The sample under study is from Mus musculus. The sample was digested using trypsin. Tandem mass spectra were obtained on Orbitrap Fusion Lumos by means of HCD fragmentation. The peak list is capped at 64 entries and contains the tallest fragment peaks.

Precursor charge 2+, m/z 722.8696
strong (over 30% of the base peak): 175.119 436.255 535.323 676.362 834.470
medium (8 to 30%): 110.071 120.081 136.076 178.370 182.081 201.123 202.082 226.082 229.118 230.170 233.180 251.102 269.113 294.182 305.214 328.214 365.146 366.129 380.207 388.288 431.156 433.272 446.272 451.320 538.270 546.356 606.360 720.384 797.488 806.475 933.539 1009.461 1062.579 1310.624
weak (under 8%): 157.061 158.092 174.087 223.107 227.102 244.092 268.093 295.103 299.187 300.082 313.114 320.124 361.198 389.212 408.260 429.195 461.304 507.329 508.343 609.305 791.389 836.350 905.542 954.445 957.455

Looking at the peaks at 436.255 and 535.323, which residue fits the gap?
A residue mass of 99.068, that of valine (V), matches the observed gap of 99.068.

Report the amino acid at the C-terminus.
It is tyrosine (Y).

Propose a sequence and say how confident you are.
[TMTpro]-MVADLVENSY
Match confidence: very strong

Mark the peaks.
{"imm Y": 136.076, "y1": 182.081, "y2-H2O": 251.102, "y2": 269.113, "cleaved tag": 305.214, "y3-H2O": 365.146, "y3-NH3": 366.129, "a1": 408.260, "b1": 436.255, "a2": 507.329, "b2": 535.323, "b3": 606.360, "a5": 806.475, "b5": 834.470, "a6": 905.542, "b6": 933.539, "b7": 1062.579}

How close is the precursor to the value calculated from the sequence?
The m/z calculates to 722.8693, so the error is +0.4 ppm.

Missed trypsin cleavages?
No, none.